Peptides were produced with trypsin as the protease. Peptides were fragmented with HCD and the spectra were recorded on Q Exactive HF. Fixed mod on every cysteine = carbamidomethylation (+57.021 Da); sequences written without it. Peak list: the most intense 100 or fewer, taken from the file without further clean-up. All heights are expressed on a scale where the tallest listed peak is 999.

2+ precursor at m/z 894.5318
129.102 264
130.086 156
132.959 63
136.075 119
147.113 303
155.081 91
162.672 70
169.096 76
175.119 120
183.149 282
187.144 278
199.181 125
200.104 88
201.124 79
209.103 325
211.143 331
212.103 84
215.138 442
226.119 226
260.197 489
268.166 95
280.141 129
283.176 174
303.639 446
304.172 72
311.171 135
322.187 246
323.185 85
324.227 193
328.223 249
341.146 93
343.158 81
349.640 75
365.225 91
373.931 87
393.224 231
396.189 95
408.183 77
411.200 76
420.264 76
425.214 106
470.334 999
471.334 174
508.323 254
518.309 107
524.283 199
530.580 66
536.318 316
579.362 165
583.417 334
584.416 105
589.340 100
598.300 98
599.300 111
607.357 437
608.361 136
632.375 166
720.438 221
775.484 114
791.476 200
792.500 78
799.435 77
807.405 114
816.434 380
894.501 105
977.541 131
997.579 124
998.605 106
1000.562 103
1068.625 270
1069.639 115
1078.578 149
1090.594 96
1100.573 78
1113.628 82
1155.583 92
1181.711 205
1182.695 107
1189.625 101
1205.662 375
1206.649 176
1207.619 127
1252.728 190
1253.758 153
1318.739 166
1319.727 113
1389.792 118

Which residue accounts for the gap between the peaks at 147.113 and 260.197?
They sit 113.084 apart, and that matches leucine or isoleucine (L/I) (residue mass 113.084).

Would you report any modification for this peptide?
Modifications to report: none.

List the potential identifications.
TLLAHAIAGELDLPILK - very high

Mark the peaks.
129.10 y1-H2O, 130.09 y1-NH3, 147.11 y1, 183.15 internal LP-CO, 187.14 a2, 209.10 internal AH, 211.14 internal LP, 215.14 b2, 260.20 y2, 280.14 internal AHA, 322.19 internal LAH, 324.23 internal LPI, 328.22 b3, 393.22 internal LAHA, 470.33 y4, 471.33 y4 M+1, 508.32 a5, 518.31 b5-H2O, 536.32 b5, 579.36 a6, 583.42 y5, 584.42 y5 M+1, 589.34 b6-H2O, 607.36 b6, 608.36 b6 M+1, 720.44 b7, 791.48 b8, 977.54 b10, 1068.63 y10, 1181.71 y11, 1205.66 b12, 1318.74 b13